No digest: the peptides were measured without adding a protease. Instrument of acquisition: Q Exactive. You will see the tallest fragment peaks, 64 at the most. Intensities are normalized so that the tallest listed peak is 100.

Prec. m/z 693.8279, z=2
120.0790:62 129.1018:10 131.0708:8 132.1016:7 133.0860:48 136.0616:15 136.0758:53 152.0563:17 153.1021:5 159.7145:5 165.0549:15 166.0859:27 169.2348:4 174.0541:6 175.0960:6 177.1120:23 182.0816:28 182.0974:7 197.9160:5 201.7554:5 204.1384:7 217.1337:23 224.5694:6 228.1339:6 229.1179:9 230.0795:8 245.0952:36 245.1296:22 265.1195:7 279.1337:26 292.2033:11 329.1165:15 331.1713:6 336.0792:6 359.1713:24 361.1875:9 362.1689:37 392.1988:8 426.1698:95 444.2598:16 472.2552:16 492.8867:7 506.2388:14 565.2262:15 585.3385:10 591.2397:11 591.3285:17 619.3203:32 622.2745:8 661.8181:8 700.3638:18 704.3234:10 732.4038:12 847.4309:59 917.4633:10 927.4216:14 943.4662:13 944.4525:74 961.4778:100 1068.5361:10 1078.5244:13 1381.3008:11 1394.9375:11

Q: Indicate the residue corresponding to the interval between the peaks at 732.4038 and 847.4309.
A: That is a gap of 115.0271, so it matches aspartate (D) (residue mass 115.0269).

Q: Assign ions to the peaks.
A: y(1)+ 182.0816, y(2)+ 329.1165, y(3)+ 426.1698, b(2)+ 245.1296, b(3)+ 392.1988, b(4)+ 506.2388, b(5)+ 619.3203, b(6)+ 732.4038, b(7)+ 847.4309, b(8)+ 961.4778, y(2)-CH4SO+ 265.1195, y(3)-CH4SO+ 362.1689, y(5)-CH4SO+ 591.2397, y(6)-CH4SO+ 704.3234, y(9)-CH4SO+ 1078.5244, b(8)-H2O+ 943.4662, b(8)-NH3+ 944.4525, a(2)+ 217.1337, a(5)+ 591.3285, int NI 228.1339, int LD 229.1179, int PM(ox) 245.0952, int PFN 359.1713, int PFNI 472.2552, int PFNIL 585.3385, int PFNILD 700.3638, Imm-F 120.0790, Imm-Y 136.0758

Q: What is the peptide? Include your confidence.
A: FPFNILDNPM(ox)Y
P(correct): 99%

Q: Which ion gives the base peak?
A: The ion observed at m/z 961.4778 is b(8)+. It represents the first 8 residues (FPFNILDN), charge 1+.

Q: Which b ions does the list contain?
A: b2, b3, b4, b5, b6, b7 and b8.